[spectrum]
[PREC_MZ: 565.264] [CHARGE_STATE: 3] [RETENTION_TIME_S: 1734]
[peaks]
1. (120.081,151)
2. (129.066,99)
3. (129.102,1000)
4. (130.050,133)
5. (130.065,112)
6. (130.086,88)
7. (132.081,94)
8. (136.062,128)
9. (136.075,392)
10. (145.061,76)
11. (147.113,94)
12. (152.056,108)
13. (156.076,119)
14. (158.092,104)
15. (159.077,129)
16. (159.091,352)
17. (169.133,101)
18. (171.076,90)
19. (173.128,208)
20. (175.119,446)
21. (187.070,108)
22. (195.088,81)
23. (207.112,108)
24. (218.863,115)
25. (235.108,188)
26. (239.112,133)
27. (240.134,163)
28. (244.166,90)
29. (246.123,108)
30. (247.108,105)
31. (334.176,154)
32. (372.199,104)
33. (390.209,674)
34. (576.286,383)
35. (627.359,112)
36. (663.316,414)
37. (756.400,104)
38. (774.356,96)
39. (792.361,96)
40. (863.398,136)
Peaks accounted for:
y1-NH3: 158.092
imm. W: 159.091
y1: 175.119
b2-H2O: 240.134
y4-H2O: 372.199
y4: 390.209
y5: 576.286
y6: 663.316
y7-H2O: 774.356
y7: 792.361
y8: 863.398
Shortlist:
- EKAGEQTSAESWGTGR (90%)
PTMs: none | Formula: C69H108N22O28 | Intensity explained: 40% | Bonds covered: 6 of 15 | Observed mass: 1692.770 Da | Residues the ladder does not order: E1-S8, G13-G15

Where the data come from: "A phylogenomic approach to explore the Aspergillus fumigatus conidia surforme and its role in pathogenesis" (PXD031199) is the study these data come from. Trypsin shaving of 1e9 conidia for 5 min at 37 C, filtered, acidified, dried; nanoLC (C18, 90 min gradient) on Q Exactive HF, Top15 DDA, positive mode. The sample: material: conidial surface peptides (trypsin shaving); medium: potato dextrose agar. Proteins were proteolysed with trypsin. Data acquired on Q Exactive HF.